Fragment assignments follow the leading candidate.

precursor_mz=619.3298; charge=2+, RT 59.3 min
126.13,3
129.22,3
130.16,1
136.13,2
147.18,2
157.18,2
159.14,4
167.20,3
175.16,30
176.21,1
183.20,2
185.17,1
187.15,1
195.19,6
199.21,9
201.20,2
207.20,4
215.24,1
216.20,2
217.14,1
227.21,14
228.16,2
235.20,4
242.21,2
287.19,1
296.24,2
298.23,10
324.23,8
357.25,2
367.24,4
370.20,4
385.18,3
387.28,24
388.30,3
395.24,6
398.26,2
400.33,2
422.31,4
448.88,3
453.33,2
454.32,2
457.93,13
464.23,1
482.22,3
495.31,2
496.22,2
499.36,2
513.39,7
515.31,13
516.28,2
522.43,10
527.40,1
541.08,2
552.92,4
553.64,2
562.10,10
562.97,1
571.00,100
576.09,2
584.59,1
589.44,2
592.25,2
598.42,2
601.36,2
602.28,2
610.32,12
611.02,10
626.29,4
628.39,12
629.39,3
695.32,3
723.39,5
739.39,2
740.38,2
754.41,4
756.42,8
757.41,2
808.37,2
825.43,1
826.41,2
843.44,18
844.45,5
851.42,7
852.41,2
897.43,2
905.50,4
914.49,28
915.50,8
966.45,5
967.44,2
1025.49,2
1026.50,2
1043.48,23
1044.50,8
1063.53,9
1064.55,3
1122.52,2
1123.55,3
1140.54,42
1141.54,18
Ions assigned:
175.16 y1+
387.28 y3+
515.31 y4+
628.39 y5+
756.42 y6+
843.44 y7+
422.31 y7++
914.49 y8+
457.93 y8++
1043.48 y9+
522.43 y9++
1140.54 y10+
571.00 y10++
195.19 b2+
324.23 b3+
395.24 b4+
482.22 b5+
723.39 b7+
851.42 b8+
1063.53 b10+
370.20 y3-NH3+
897.43 y8-NH3+
1025.49 y9-H2O+
1123.55 y10-NH3+
167.20 a2+
367.24 a4+
695.32 a7+
388.30 y3+ isotope
516.28 y4+ isotope
629.39 y5+ isotope
757.41 y6+ isotope
844.45 y7+ isotope
852.41 b8+ isotope
915.50 y8+ isotope
1044.50 y9+ isotope
1064.55 b10+ isotope
1141.54 y10+ isotope
Candidate: PPEASQLKPDR [secure, 99%]
Modified residues: none; Elemental formula: C53H88N16O18; Calculated monoisotopic mass: 1236.6463 Da; Precursor error: -1.0 ppm; Share of listed intensity explained: 70%; Bond coverage: 9 of 10; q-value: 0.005; Protein: Heterogeneous nuclear ribonucleoprotein U-like protein 1 (HNRNPUL1, Q9BUJ2); Position in protein: 155-165; Peptide ends: one end was not made by the enzyme

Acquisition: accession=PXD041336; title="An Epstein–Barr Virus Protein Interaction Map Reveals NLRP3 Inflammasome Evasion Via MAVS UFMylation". Taxonomy: Homo sapiens. Conditions of this sample: strain: P3HR-1 ZHT/RHT (Burkitt lymphoma B cell line, type II EBV); material: cells; genotype: doxycycline-inducible HA-tagged EBV ORF; treatment: lytic induction (4-hydroxytamoxifen 400 nM and sodium butyrate 500 µM) plus doxycycline 5 µg/ml bait induction; time: 24 h lytic induction, 15 h doxycycline; medium: RPMI-1640 with 10% FBS; extract: anti-HA affinity purification, HA peptide elution. Proteins were cut into peptides with trypsin. The spectra come from Orbitrap Fusion Lumos, and fragmentation was by HCD. Fragment m/z values are accurate only to about 0.5.